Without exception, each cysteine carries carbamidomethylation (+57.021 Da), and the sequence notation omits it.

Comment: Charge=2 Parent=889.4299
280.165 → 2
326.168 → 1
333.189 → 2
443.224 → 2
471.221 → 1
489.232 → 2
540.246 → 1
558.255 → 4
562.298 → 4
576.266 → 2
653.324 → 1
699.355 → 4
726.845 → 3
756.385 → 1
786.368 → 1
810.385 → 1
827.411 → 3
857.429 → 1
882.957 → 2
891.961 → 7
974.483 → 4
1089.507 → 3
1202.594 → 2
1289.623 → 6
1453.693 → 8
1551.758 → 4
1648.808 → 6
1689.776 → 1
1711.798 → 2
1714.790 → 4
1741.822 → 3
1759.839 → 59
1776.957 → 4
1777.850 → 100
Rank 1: EPVYSLDFQHGATWK
Assignment confidence: 99%
Chemical formula: C83H116N20O24
Precursor error: -1.1 ppm
Bonds covered: 11 of 14
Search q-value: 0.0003
From protein: Chromatin assembly factor 1 subunit B (Chaf1b, Q9D0N7)
Position in protein: 14-28
Taxon: Mus musculus
Neutral mass: 1776.845 Da
What each peak is: 326.168 b3; 333.189 y2; 471.221 b4-H2O; 489.232 b4; 558.255 b5-H2O; 562.298 y5; 576.266 b5; 699.355 y6; 726.845 y12 2+; 786.368 b7-H2O; 810.385 y7-NH3; 827.411 y7; 974.483 y8; 1089.507 y9; 1202.594 y10; 1289.623 y11; 1551.758 y13; 1648.808 y14; 1777.850 precursor

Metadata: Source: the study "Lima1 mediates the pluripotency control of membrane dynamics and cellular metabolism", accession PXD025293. This one is from Mus musculus. The sample: treatment: proximity-dependent biotinylation of Lima1 interactors; extract: anti-biotin antibody enrichment of biotinylated peptides. Proteins were proteolysed with trypsin. The instrument in this experiment was timsTOF Pro. Charge deconvolution was applied to those fragments whose charge was readable.